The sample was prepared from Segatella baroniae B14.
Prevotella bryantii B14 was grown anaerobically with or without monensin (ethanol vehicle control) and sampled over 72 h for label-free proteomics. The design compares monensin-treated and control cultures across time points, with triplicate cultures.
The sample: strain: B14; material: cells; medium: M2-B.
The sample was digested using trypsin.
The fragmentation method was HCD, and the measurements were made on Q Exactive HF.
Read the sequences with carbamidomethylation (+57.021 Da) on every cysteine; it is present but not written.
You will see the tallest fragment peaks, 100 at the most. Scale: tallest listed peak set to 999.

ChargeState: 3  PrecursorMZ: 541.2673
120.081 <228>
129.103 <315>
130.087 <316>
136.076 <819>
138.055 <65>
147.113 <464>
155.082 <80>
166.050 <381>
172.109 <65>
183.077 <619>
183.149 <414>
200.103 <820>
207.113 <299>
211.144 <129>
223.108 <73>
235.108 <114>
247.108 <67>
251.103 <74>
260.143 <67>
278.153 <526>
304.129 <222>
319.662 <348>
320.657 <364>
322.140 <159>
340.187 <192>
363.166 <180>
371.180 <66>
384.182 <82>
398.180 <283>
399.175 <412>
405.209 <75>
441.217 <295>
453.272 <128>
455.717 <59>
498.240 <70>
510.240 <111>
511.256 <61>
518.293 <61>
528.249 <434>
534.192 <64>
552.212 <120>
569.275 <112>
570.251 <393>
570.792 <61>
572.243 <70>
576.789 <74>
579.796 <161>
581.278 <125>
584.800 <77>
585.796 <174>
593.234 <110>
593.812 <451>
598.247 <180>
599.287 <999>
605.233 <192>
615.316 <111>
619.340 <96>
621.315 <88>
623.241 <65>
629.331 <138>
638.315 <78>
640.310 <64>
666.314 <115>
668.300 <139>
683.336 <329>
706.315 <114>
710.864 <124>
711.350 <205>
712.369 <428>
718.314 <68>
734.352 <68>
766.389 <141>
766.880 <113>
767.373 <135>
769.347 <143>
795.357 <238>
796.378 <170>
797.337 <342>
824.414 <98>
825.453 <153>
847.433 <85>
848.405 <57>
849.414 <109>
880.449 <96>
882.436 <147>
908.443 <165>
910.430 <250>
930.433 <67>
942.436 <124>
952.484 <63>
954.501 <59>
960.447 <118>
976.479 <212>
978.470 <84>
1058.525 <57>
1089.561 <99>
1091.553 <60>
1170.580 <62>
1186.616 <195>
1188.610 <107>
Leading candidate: not identified
Observed mass: 1620.780 Da